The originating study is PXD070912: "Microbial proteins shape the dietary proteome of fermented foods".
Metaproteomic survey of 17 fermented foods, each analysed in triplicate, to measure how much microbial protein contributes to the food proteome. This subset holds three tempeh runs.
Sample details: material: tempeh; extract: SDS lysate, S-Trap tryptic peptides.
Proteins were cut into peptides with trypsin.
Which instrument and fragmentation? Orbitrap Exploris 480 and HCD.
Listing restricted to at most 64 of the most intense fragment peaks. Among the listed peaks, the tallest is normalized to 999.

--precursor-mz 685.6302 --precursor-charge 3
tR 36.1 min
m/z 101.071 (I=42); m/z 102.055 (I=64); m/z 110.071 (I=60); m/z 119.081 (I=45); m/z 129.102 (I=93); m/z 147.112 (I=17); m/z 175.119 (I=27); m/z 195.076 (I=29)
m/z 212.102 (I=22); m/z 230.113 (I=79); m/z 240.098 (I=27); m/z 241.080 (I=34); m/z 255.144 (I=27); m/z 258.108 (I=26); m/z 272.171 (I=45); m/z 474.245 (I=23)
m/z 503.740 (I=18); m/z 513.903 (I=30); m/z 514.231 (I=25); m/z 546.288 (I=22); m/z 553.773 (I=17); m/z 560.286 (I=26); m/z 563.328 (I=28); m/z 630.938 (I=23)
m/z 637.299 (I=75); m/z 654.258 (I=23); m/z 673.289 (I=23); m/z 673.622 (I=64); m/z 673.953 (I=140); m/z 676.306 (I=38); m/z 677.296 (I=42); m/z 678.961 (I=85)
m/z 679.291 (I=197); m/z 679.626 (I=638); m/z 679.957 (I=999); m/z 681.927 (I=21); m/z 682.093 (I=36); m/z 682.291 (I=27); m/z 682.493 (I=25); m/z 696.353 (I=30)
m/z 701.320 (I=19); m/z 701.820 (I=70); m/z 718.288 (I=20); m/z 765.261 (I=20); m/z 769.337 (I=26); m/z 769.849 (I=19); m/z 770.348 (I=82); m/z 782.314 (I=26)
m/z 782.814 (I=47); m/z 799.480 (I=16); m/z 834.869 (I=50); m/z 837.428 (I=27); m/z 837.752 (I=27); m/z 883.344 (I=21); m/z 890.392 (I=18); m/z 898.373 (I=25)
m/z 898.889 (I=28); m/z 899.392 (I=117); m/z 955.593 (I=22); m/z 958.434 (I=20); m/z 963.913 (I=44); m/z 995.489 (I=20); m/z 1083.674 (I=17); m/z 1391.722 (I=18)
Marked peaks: {"175.12": "y1", "272.17": "y2", "474.25": "y3", "637.30": "y9²⁺", "701.82": "y10²⁺", "770.35": "y11²⁺", "834.87": "y12²⁺", "899.39": "y13²⁺", "963.91": "y14²⁺", "258.11": "b2", "255.14": "y2-NH3", "890.39": "y13-H2O²⁺", "240.10": "b2-H2O", "241.08": "b2-NH3", "765.26": "b6-NH3", "654.26": "b10-NH3²⁺", "718.29": "b11-NH3²⁺", "782.31": "b12-H2O²⁺", "782.81": "b12-NH3²⁺", "101.07": "a1", "230.11": "a2", "679.63": "prec-H2O³⁺", "679.96": "prec-NH3³⁺", "102.06": "imm E", "110.07": "imm H"}
Top hit: QEEEHEQREEQEW[Oxidation]PR, 90%
Chemical formula: C84H123N27O34
Backbone bonds with an ion: 9 of 14
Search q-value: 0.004